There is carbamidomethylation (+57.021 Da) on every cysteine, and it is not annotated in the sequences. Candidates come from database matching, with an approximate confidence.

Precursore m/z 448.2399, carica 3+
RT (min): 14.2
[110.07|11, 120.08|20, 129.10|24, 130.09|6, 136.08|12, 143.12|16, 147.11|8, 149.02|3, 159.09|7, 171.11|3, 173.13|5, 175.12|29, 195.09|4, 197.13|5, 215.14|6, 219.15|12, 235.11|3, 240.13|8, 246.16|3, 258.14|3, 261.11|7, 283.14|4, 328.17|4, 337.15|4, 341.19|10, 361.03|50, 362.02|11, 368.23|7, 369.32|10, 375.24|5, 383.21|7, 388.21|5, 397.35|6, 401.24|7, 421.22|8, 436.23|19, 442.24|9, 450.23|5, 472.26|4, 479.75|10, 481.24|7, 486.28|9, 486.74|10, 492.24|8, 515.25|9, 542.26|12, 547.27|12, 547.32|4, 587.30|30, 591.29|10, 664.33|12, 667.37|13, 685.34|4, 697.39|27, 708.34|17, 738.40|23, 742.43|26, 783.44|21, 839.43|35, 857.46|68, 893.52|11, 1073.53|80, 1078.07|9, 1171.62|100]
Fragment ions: 175.12 y1 +R; 375.24 y3 +LS; 742.43 y6 +RPN; 857.46 y7 +D; 486.74 y8++ +D; 1073.53 y9 +T; 171.11 b2 +GL; 472.26 y4-NH3; 839.43 y7-H2O; 143.12 a2; 442.24 precursor-H2O+++
Peptide: GLVTDDRPNLSR (probable, 95%)
Formula: C55H95N19O20 | Calculated mass: 1341.7001 Da | Precursor error: -1.6 ppm | Explained intensity: 30% | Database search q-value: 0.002 | From protein: Uncharacterized protein (CHLRE_01g022500v5, A8HPY0) | Position in protein: 474-485 | Observed mass: 1341.698 Da

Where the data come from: Source organism: Chlamydomonas reinhardtii. Sample details: material: cells, membrane-enriched pellet; treatment: control (UV-B blocked); time: 16 h; medium: High Salt Medium. Proteins were digested with trypsin. Acquisition instrument: Q Exactive HF.